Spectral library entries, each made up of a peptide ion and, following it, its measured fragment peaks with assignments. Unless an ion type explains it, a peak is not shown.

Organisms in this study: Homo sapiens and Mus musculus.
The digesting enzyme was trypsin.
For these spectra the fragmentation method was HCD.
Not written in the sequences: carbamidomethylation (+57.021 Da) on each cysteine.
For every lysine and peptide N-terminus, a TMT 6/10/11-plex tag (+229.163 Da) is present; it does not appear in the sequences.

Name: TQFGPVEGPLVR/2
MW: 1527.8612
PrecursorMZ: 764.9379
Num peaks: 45
120.081 41 immonium F
155.081 95 internal GP
158.092 65 y1-NH3
175.119 597 y1
183.149 75 internal PL-CO
211.144 79 internal PL
230.170 999 cleaved tag
257.160 119 y2-NH3
268.166 102 internal GPL
274.187 69 y2
284.124 40 internal EGP
303.223 213 a1
326.170 44 internal PVE
331.218 397 b1
383.191 49 internal GPVE
397.206 46 internal EGPL
431.281 124 a2
441.267 71 b2-H2O
459.276 487 b2
467.299 105 y4-NH3
484.325 101 y4
524.320 148 y5-NH3
541.345 948 y5
578.350 213 a3
606.345 270 b3
663.366 500 b4
670.385 86 y6
755.933 115 parent-H2O++
756.425 126 parent-NH3++
760.414 46 b5
769.455 32 y7
831.491 181 a6
849.481 36 y8-NH3
859.487 232 b6
866.505 181 y8
906.503 66 y9-NH3
923.529 385 y9
960.535 87 a7
988.529 343 b7
1045.549 433 b8
1070.597 292 y10
1181.630 81 y11-NH3
1198.647 183 y11
1227.684 52 a10
1255.681 101 b10
Confidence: secure, 99%